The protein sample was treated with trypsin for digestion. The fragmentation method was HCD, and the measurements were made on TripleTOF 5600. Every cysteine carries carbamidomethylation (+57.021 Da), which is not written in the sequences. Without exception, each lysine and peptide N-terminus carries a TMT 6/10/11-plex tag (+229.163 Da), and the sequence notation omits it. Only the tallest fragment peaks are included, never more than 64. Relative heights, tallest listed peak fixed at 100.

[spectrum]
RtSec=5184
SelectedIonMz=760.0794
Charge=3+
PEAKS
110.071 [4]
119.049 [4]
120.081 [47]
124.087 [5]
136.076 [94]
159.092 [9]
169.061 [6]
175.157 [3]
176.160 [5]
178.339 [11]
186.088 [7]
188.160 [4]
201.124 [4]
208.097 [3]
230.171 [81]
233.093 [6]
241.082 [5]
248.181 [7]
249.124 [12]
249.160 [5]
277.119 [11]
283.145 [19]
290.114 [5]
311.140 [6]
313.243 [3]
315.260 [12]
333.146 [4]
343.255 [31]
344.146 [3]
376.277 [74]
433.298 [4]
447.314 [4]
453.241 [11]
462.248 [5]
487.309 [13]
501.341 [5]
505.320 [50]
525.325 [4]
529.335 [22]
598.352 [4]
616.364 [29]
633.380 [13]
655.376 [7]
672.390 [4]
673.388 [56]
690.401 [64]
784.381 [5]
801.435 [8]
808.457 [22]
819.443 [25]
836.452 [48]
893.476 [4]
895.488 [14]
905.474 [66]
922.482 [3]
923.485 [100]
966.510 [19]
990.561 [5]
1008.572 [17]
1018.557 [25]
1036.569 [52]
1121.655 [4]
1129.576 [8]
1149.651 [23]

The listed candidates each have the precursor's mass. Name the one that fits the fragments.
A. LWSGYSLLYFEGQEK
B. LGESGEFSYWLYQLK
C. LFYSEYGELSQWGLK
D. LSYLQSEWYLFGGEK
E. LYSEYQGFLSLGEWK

The answer is A.

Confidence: firm, 99%
Fragment matches: 120.081 F immonium; 136.076 Y immonium; 159.092 W immonium; 186.088 int. GQ; 201.124 int. SL; 230.171 whole tag; 249.124 int. FE-CO; 277.119 int. FE; 283.145 int. YF-CO; 311.140 int. YF; 315.260 a1; 343.255 b1; 376.277 y1; 487.309 y2-H2O; 501.341 a2; 505.320 y2; 529.335 b2; 598.352 b3-H2O; 616.364 b3; 633.380 y3; 655.376 b4-H2O; 672.390 y4-H2O; 673.388 b4; 690.401 y4; 801.435 y5-H2O; 808.457 a5; 819.443 y5; 836.452 b5; 895.488 a6; 905.474 b6-H2O; 923.485 b6; 966.510 y6; 1008.572 a7; 1018.557 b7-H2O; 1036.569 b7; 1121.655 a8; 1129.576 y7; 1149.651 b8